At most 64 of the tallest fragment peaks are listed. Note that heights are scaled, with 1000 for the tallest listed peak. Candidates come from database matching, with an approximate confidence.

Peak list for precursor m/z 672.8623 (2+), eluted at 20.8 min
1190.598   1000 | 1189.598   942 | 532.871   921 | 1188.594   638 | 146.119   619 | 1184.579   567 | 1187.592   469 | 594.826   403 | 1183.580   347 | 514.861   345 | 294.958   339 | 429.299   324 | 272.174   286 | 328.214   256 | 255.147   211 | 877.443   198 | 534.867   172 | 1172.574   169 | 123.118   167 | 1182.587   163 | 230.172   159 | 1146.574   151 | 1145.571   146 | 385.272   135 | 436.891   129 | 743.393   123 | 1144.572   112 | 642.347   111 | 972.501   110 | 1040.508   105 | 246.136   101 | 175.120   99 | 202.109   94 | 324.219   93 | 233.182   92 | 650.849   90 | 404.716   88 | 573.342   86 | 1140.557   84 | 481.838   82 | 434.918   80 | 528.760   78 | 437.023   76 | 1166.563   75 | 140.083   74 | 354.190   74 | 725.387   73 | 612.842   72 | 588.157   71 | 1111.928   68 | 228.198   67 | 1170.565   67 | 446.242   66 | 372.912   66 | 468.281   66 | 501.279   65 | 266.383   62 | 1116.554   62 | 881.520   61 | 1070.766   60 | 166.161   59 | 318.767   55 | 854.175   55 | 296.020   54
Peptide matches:
1. (tmtpro)-YSSTTQTPR - 0.90
PTMs: a TMTpro tag on the N-terminus | Chemical formula: C51[13C]7H94N14[15N]2O20 | Monoisotopic mass: 1343.7006 Da | Precursor mass error: +7.0 ppm | Bond coverage: 7 of 8 | Species: Mus musculus | Measured neutral mass: 1343.710 Da | Order not fixed by the main ion series: none
Matched peaks: 175.120 [y1]; 272.174 [y2]; 501.279 [y4]; 877.443 [y8]; 468.281 [b1]; 642.347 [b3]; 743.393 [b4]; 972.501 [b6]; 255.147 [y2-17]; 725.387 [b4-18]

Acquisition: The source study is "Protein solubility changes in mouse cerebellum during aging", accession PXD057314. Sample: Mus musculus. Sample conditions: run type: fraction series; material: cerebellum; fraction: 54. Proteins were cut into peptides with trypsin. Measured on Orbitrap Exploris 480 (HCD).